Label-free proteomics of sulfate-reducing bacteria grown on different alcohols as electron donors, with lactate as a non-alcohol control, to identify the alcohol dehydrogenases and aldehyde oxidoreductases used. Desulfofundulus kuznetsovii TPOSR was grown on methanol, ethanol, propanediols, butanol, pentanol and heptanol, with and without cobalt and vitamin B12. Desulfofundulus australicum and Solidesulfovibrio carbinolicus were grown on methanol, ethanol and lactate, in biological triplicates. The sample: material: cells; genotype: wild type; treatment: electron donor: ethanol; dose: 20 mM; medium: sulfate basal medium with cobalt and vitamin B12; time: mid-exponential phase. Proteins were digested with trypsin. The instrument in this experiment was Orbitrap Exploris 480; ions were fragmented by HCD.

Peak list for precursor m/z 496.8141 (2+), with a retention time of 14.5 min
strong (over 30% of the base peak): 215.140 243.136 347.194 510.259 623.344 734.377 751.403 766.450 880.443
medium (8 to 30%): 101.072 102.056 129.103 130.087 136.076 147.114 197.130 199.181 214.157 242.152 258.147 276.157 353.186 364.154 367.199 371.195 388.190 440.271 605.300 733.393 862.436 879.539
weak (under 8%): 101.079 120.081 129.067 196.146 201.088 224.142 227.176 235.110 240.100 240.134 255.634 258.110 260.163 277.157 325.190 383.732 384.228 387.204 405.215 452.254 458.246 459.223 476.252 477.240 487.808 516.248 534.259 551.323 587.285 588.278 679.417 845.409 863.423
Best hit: ILSKVTGFK
Match confidence: probable
PTMs: none; Elemental formula: C47H81N11O12; Calculated monoisotopic mass: 991.6066 Da; Mass error: +7.1 ppm; Backbone bonds with an ion: 6 of 8; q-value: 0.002; Protein match: Sulfurtransferase TusE (C3Y92_13645, A0A4P6HS79); Protein positions: 68-76; Order not fixed by the main ion series: T6-F8
Peaks accounted for: {"imm(F)": 120.081, "y1-H2O": 129.103, "y1-NH3": 130.087, "y1": 147.114, "a2": 199.181, "b2": 227.176, "y2-NH3": 277.157, "y7(2+)": 383.732, "y8(2+)": 440.271, "y4": 452.254, "precursor-H2O(2+)": 487.808, "y5": 551.323, "y6": 679.417, "y7": 766.450, "y8": 879.539}